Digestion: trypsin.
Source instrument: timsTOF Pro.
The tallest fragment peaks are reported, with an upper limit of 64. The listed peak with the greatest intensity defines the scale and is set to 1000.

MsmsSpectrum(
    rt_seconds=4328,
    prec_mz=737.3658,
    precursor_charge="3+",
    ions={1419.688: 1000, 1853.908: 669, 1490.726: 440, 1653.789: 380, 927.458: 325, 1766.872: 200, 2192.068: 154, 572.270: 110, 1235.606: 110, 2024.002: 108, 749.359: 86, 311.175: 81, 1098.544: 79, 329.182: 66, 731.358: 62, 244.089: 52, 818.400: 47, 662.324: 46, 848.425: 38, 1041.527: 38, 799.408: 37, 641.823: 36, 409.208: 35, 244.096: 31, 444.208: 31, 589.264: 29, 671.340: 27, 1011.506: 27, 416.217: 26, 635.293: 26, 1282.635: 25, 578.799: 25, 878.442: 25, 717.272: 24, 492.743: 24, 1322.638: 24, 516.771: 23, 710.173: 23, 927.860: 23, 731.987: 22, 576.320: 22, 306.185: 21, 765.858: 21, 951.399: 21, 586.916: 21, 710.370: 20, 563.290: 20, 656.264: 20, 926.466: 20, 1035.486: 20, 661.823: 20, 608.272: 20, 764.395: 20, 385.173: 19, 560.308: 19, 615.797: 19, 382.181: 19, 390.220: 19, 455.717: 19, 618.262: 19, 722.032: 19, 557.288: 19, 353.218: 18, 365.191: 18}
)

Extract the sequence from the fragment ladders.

The precursor ion at m/z 737.3658 carries charge 3+, so its neutral mass is 2209.076 Da.

y ladder as read from the C-terminus, with water plus a proton (19.018) as the base:
y(n) 409.208: +390.190 = an unassigned stretch
y(n) 572.270: +163.062 = Y
y(n) 671.340: +99.070 = V
y(n) 1041.527: +370.187 = an unassigned stretch
y(n) 1098.544: +57.017 = G
y(n) 1235.606: +137.062 = H
y(n) 1322.638: +87.032 = S
y(n) 1419.688: +97.050 = P
y(n) 1490.726: +71.038 = A
y(n) 1653.789: +163.063 = Y
y(n) 1766.872: +113.083 = L/I
y(n) 1853.908: +87.036 = S
y(n) 2024.002: +170.094 = a gap (could be A + V, or G + L/I, in either order)
Subtracting the last y ion from MH+: 186.08 = a gap (could be W, or A + D, or E + G, or S + V, in either order)

b ions: N-terminus first, starting mass one proton (1.007):
b(n) 244.089: +243.082 = a gap (could be D + Q, or E + N, or G + W, in either order)
b(n) 444.208: +200.119 = a gap (could be L/I + S, or T + V, in either order)
b(n) 557.288: +113.080 = L/I
b(n) 1282.635: +725.347 = an unassigned stretch

From b 244.089, y 2024.002 and the neutral mass: 57.00 = G
From b 244.089, y 1853.908 and the neutral mass: 113.09 = L/I
From b 1282.635, y 1041.527 and the neutral mass: 113.07 = L/I
From b 1282.635, y 671.340 and the neutral mass: 257.12 = a gap (could be A + W, or E + Q, in either order)

Putting the steps together: {186.08}GLSLYAPSHGL{257.12}VY{390.190}. This is not a full sequence. Leu and Ile weigh the same, so both are written L.

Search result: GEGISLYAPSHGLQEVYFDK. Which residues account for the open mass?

GE accounts for the 186.08 gap (calc. 186.064).
QE accounts for the 257.12 gap (calc. 257.101).
FDK accounts for the 390.190 gap (calc. 390.190).
Whole peptide: calculated 2209.069 Da, measured 2209.076.

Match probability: 99%
Interpreted peaks: 244.09 -> b3+; 409.21 -> y3+; 444.21 -> b5+; 455.72 -> y7-H2O++; 557.29 -> b6+; 572.27 -> y4+; 641.82 -> b13++; 661.82 -> y11++; 671.34 -> y5+; 731.36 -> p-H2O+++; 818.40 -> y14-H2O++; 927.46 -> y16++; 1041.53 -> y8+; 1098.54 -> y9+; 1235.61 -> y10+; 1282.64 -> b13+; 1322.64 -> y11+; 1419.69 -> y12+; 1490.73 -> y13+; 1653.79 -> y14+; 1766.87 -> y15+; 1853.91 -> y16+; 2024.00 -> y18+